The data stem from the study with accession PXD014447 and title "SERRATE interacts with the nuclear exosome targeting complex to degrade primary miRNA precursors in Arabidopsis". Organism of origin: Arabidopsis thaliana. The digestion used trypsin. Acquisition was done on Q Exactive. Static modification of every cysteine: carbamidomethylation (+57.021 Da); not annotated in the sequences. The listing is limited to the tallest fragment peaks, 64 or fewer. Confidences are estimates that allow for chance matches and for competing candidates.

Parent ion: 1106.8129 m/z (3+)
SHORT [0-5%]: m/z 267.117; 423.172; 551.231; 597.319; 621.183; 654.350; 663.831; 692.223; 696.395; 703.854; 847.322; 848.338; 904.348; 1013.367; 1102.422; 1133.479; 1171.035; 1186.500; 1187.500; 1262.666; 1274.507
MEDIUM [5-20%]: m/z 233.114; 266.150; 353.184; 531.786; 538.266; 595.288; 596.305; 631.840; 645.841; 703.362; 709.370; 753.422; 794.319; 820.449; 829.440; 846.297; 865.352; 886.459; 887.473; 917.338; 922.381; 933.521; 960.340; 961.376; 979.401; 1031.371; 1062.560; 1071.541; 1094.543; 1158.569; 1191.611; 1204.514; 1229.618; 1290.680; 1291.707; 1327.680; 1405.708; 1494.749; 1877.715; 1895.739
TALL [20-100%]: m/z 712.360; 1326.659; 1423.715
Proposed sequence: MYQGAGGEAGGPGASGMDDDAPPASGGAGPKIEEVD (prob. 0.90)
Elemental formula: C136H208N38O55S2; Matched intensity: 65%; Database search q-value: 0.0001; Neutral mass: 3317.417 Da; Order not shown by the fragments: M1-Q3, G4-A5, G6-E8, P12-G13, S15-D20, G26-A28, P30-E34, V35-D36
Fragment matches: y_2 233.114, int. APP 266.150, a_2 267.117, int. PPAS 353.184, b_3 423.172, b_5 551.231, y_14++ 663.831, int. PKIEEV 696.395, y_15-H2O++ 703.362, y_15-NH3++ 703.854, y_15++ 712.360, b_8 794.319, y_7 829.440, b_9-NH3 848.338, b_9 865.352, y_8 886.459, b_10 922.381, b_11-H2O 961.376, b_11 979.401, y_11 1071.541, b_13 1133.479, y_12 1158.569, b_14-H2O 1186.500, b_14-NH3 1187.500, b_14 1204.514, y_13 1229.618, b_15-NH3 1274.507, y_14 1326.659, y_15-H2O 1405.708, y_15 1423.715, y_16 1494.749, b_21-H2O 1877.715, b_21 1895.739